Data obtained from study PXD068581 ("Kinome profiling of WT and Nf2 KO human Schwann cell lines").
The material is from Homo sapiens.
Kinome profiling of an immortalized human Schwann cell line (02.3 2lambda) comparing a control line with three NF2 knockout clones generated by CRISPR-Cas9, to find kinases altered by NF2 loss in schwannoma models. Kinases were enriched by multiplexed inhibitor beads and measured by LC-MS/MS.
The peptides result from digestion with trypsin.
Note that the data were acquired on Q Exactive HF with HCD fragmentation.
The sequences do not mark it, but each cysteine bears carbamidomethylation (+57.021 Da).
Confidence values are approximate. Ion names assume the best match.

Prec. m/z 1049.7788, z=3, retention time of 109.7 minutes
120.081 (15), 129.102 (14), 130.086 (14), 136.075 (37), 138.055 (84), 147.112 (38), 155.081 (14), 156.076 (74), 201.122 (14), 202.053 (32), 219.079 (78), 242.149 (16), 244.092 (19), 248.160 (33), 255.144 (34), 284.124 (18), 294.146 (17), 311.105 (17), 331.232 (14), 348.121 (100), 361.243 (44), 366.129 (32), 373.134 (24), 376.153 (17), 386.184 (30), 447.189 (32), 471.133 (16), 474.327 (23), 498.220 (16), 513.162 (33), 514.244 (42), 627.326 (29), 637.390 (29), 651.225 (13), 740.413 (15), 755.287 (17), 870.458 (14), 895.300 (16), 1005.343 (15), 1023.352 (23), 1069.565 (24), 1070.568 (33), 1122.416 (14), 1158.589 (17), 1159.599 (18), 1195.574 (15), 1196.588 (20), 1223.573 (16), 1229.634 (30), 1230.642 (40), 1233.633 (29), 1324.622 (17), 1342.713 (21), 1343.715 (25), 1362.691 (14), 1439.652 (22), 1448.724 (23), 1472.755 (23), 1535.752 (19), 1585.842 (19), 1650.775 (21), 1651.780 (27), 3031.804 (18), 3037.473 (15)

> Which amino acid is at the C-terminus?
K, lysine.

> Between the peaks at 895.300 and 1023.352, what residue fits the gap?
The gap comes to 128.052. The residue that fits is glutamine (Q), residue mass 128.059.

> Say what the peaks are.
147.112,y1 +K
248.160,y2 +T
361.243,y3 +L
474.327,y4 +I
637.390,y5 +Y
1195.574,y10
1324.622,y11 +E
1439.652,y12 +D
244.092,b2 +QD
373.134,b3 +E
651.225,b5 +DY
895.300,b7 +DE
1023.352,b8 +Q
1122.416,b9 +V
129.102,y1-H2O
130.086,y1-NH3
471.133,b4-NH3
1005.343,b8-H2O
136.075,imm(Y)

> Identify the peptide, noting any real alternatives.
QDEDYDEQVEESLQDEDDNDVYILTK, probability 99%